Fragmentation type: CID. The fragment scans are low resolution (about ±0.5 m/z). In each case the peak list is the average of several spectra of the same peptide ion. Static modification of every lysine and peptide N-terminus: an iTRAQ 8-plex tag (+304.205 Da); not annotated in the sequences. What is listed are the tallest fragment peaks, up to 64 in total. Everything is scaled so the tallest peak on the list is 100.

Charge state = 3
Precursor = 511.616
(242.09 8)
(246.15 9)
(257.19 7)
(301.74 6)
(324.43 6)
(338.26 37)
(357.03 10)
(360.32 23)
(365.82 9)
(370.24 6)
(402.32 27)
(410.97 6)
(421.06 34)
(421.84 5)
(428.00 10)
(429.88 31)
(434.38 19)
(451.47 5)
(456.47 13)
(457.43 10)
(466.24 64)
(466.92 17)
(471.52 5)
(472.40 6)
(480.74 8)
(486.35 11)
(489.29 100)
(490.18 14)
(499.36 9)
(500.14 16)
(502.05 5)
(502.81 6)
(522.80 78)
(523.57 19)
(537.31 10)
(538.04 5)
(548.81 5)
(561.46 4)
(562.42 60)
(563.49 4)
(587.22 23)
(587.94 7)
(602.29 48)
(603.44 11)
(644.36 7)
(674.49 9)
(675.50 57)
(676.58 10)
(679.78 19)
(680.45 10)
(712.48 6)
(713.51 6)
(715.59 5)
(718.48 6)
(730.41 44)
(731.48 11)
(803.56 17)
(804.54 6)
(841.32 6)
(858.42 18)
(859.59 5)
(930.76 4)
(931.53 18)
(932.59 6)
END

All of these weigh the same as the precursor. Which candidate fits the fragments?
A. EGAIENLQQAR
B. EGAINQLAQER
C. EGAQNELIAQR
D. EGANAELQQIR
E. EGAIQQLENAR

Candidate E, EGAIQQLENAR. Matches among the b and y ions: 9 for A, 7 for B, 5 for C, 4 for D and 15 for E.

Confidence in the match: 99%
Labelled peaks:
mz,ion
489.29,y4
522.80,b7++
466.24,b6++
562.42,b3
675.50,b4
602.29,y5
730.41,y6
338.26,b4++
429.88,y7++
402.32,b5++
360.32,y3
679.78,b10++
434.38,b1
931.53,b6
858.42,y7
803.56,b5
490.18,y4 isotope
486.35,y8++
603.44,y5 isotope
731.48,y6 isotope
676.58,b4 isotope
365.82,y6++
246.15,y2
932.59,b6 isotope
712.48,y6-H2O
804.54,b5 isotope
301.74,y5++
859.59,y7 isotope
563.49,b3 isotope